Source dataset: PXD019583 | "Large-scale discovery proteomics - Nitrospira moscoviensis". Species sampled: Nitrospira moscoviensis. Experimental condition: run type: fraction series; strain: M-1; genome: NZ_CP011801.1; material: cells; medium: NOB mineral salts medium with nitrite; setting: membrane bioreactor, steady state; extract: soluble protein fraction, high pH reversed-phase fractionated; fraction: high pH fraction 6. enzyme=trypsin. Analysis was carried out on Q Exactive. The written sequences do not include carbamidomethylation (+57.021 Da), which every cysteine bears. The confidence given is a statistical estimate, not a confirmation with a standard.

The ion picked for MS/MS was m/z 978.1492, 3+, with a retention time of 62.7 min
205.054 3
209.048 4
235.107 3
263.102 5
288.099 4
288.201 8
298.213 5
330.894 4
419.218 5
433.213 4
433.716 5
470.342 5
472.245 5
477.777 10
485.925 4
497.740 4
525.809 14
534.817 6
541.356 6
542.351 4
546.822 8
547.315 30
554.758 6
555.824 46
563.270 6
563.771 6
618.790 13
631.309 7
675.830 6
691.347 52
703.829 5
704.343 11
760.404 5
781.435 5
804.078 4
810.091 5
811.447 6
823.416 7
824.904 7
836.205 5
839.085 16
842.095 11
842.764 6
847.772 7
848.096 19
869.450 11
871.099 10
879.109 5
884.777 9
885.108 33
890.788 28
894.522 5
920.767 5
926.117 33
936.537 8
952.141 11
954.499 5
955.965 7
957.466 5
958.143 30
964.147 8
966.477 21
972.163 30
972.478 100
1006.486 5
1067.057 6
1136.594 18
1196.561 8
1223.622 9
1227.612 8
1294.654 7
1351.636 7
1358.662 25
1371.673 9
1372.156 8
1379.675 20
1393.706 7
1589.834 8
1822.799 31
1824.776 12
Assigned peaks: 235.11 is a2, 263.10 is b2, 541.36 is y4, 546.82 is y9-H2O++, 547.32 is y9-NH3++, 555.82 is y9++, 811.45 is y13++, 847.77 is y23+++, 890.79 is y24+++, 972.48 is precursor-NH3+++, 1196.56 is b22++, 1379.68 is b25++, 1822.80 is b17
Proposed peptides:
1. FDEGGPYSSSGARPWIDAVNREPIRR (uncertain, 60%)
Precursor neutral mass: 2931.426 Da